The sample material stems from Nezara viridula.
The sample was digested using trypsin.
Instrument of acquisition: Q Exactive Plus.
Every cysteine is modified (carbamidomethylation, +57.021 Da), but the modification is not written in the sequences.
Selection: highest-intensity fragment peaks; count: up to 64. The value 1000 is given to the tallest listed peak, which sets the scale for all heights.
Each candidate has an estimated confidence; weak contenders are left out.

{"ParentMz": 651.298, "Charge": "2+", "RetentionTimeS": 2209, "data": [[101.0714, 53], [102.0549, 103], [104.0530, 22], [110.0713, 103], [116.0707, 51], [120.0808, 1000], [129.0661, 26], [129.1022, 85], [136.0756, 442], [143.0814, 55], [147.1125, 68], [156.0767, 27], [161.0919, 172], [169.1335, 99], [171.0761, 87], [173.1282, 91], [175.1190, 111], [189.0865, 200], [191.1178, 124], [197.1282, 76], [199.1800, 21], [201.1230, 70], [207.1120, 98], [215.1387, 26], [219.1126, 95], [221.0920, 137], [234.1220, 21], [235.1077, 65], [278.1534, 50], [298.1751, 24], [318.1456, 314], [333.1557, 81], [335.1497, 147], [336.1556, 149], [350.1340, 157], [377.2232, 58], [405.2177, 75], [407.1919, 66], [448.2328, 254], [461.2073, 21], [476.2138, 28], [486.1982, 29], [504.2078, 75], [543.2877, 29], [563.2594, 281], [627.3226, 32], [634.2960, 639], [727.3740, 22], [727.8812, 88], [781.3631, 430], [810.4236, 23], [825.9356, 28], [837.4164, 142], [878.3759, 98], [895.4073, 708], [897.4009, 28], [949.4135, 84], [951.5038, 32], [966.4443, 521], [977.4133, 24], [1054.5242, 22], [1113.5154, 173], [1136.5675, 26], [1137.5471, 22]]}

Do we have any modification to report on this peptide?
No, there is none to report.

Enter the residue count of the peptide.
11 residues long.

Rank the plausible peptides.
TSFANFADICR
Estimated confidence: confident

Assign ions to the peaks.
m/z 120.0808: imm(F)
m/z 161.0919: a2
m/z 171.0761: b2-H2O
m/z 175.1190: y1
m/z 189.0865: b2
m/z 191.1178: int. FA-CO
m/z 207.1120: int. SF-CO
m/z 219.1126: int. FA
m/z 235.1077: int. SF
m/z 318.1456: b3-H2O
m/z 333.1557: int. FAN
m/z 335.1497: y2
m/z 336.1556: b3
m/z 407.1919: b4
m/z 448.2328: y3
m/z 504.2078: b5-NH3
m/z 563.2594: y4
m/z 634.2960: y5
m/z 781.3631: y6
m/z 878.3759: y7-NH3
m/z 895.4073: y7
m/z 949.4135: y8-NH3
m/z 966.4443: y8
m/z 1113.5154: y9

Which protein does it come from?
Eukaryotic translation initiation factor 2 subunit 2 (NEZAVI_LOCUS1856, A0A9P0E4G5), residues 167 to 177; it is shared, with other genes numbering 1.

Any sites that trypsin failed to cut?
Missed sites: 0.